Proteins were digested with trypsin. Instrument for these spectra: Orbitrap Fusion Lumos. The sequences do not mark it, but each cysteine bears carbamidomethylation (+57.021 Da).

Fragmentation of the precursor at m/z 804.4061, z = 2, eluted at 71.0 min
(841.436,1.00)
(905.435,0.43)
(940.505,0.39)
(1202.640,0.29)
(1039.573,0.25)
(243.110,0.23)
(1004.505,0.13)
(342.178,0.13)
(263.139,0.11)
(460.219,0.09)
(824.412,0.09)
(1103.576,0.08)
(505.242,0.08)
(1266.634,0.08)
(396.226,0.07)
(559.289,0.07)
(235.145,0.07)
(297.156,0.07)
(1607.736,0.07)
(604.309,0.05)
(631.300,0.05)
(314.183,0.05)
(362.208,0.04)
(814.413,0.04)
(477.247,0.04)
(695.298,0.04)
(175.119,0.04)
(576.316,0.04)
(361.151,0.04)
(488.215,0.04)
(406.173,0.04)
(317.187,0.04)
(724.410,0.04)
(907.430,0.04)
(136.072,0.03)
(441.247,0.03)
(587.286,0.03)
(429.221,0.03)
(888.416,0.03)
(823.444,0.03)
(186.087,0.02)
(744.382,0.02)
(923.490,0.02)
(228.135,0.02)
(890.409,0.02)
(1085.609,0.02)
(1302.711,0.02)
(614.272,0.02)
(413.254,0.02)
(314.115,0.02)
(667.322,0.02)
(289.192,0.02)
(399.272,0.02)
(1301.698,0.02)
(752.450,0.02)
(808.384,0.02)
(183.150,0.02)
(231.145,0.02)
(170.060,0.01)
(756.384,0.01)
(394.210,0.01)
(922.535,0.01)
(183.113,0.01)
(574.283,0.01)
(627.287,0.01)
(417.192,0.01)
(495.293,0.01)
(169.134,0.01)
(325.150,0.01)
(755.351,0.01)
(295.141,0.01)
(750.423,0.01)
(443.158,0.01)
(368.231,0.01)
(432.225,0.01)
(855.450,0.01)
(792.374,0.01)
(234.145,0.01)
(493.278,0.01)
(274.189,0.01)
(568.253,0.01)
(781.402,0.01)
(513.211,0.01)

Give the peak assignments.
y1+ +R 175.119, y2+ +V 274.189, y6+ 695.298, y7+ +I 808.384, y8+ +P 905.435, y9+ +V 1004.505, y10+ +V 1103.576, y11+ +Y 1266.634, b3+ +GGQ 243.110, b4+ +V 342.178, b5+ +Y 505.242, b6+ +V 604.309, y3-NH3+ 417.192, y6-CH4SO+ 631.300, y7-CH4SO+ 744.382, y8-CH4SO+ 841.436, y8-NH3+ 888.416, y9-CH4SO+ 940.505, y10-CH4SO+ 1039.573, y11-CH4SO+ 1202.640, b4-NH3+ 325.150, b5-NH3+ 488.215, b6-NH3+ 587.286, a4+ 314.183, a5+ 477.247, a6+ 576.316, internal IGG 228.135, internal VYV 362.208

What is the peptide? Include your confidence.
GGQVYVVPIGGM[Oxidation]CVR, probability 99%

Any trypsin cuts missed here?
No missed sites.

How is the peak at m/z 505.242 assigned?
m/z 505.242 is due to b5+, that is, the first 5 residues (GGQVY), charge 1+.